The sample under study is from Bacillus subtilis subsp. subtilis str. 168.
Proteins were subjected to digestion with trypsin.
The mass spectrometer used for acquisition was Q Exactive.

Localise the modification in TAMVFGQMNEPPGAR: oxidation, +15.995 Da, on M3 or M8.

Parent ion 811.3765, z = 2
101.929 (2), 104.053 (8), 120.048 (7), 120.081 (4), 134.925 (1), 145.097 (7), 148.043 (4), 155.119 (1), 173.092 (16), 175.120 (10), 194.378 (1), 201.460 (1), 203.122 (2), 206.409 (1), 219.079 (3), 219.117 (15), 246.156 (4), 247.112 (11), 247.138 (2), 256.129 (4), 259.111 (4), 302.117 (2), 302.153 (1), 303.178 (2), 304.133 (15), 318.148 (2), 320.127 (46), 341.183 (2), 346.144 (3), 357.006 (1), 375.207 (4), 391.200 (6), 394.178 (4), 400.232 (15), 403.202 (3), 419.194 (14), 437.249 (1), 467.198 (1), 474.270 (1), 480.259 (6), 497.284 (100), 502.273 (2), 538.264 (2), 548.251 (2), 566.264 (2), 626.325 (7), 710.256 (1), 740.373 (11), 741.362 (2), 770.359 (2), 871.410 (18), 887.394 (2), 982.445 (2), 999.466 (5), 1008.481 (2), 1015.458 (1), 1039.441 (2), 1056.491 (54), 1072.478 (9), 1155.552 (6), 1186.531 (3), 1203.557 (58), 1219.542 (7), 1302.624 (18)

The modified residue is M3: TAM(+15.99)VFGQMNEPPGAR. The evidence from b3 at 320.127, y10 at 1056.491 and y11 at 1203.557 fits M3 and not M8.

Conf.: 0.99
Identified fragments:
y1: 175.120
y2: 246.156
y3: 303.178
y4: 400.232
y5: 497.284
y6: 626.325
y7: 740.373
y8: 871.410
y9: 999.466
y10: 1056.491
y11: 1203.557
y12: 1302.624
b2: 173.092
b3: 320.127
b4: 419.194
b5: 566.264
y5-NH3: 480.259
y9-NH3: 982.445
y11-NH3: 1186.531
b3-CH4SO: 256.129
b3-H2O: 302.117
b5-H2O: 548.251
a2: 145.097
a4: 391.200
internal AM(+15.99): 219.079
internal M(+15.99)V-CO: 219.117
internal M(+15.99)V: 247.112
internal AM(+15.99)V: 318.148
internal M(+15.99)VF: 394.178
imm. M: 104.053
imm. F: 120.081